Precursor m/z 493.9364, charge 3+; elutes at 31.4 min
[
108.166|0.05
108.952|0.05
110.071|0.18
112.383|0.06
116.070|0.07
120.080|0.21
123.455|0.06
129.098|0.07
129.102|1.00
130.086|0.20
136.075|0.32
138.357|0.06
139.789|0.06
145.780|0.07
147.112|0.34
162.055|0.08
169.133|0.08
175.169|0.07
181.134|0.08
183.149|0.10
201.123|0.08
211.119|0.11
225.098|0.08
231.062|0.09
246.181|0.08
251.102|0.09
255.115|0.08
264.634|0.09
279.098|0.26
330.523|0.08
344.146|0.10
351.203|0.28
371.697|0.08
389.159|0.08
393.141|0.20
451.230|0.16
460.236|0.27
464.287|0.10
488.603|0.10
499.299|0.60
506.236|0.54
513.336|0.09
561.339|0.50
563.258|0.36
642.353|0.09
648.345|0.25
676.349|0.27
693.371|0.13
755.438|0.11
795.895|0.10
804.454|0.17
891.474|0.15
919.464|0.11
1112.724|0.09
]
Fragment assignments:
147.112,y1 +K
351.203,y3 +GF
464.287,y4 +L
561.339,y5 +P
804.454,y7 +KD
506.236,b4
563.258,b5 +G
919.464,b8 +LKD
460.236,b8++
129.102,y1-H2O
130.086,y1-NH3
211.119,b2-NH3
451.230,b8-H2O++
891.474,a8
251.102,internal-YN(deam)-CO
279.098,internal-YN(deam)
120.080,F immonium
136.075,Y immonium
Assignment: ARYN(deam)GLKDPLGFK [confident, 98%]
Molecular formula: C68H106N18O19; Calculated monoisotopic mass: 1478.7882 Da; Mass error: -0.5 ppm; Share of listed intensity explained: 56%; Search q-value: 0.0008; Measured neutral mass: 1478.787 Da

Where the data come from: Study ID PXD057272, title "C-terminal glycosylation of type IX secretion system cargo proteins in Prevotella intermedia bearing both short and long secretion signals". Species of origin: Prevotella intermedia ATCC 25611 = DSM 20706. Sample details: strain: ATCC 25611; medium: brain-heart infusion and tryptic soy broth with hemin, vitamin K and cysteine; time: 24 h growth. Cleavage enzyme: trypsin. The peptides were measured on Orbitrap Fusion Lumos.